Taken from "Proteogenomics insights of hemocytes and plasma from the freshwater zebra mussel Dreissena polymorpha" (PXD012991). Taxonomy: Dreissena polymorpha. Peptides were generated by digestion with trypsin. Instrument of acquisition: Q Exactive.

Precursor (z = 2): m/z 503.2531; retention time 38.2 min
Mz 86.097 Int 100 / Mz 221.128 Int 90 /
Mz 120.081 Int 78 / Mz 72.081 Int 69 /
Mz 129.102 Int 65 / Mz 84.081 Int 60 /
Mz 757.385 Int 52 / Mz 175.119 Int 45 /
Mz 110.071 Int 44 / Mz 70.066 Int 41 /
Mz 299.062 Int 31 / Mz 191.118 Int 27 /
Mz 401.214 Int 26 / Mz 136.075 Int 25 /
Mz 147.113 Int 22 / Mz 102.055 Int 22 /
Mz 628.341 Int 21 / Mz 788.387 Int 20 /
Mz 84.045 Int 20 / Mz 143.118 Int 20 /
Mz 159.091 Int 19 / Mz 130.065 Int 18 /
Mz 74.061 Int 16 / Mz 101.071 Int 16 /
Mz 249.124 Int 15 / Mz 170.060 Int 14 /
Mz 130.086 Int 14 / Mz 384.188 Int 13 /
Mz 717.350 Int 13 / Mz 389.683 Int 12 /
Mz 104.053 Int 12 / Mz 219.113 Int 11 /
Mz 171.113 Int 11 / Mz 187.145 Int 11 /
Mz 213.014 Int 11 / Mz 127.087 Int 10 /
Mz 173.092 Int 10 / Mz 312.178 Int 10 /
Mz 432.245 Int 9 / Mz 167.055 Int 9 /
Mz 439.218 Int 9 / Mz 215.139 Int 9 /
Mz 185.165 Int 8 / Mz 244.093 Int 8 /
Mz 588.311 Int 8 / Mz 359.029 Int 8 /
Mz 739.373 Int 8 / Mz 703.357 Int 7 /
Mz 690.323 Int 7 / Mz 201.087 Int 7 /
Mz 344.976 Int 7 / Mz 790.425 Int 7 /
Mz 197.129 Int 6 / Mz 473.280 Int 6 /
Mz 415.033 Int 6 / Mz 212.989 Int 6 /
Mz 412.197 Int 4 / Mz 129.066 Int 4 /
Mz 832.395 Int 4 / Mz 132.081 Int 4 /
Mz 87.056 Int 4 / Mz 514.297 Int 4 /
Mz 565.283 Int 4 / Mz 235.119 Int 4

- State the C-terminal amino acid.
  Arginine, i.e. R.

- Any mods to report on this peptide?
  None.

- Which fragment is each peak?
  86.097 -> immonium L/I, 221.128 -> a2, 120.081 -> immonium F, 757.385 -> y6, 175.119 -> y1, 70.066 -> immonium P, 401.214 -> y3, 102.055 -> immonium E, 628.341 -> y5, 84.045 -> immonium E-H2O, 74.061 -> a1, 249.124 -> b2, 384.188 -> y3-NH3, 739.373 -> y6-H2O, 87.056 -> immonium N, 514.297 -> y4

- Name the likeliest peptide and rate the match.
  TFENLPER
Certainty: 99%

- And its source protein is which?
  Uncharacterized protein (DPMN_074973, A0A9D3YJI1), residues 453 to 460.

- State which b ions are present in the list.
  b2.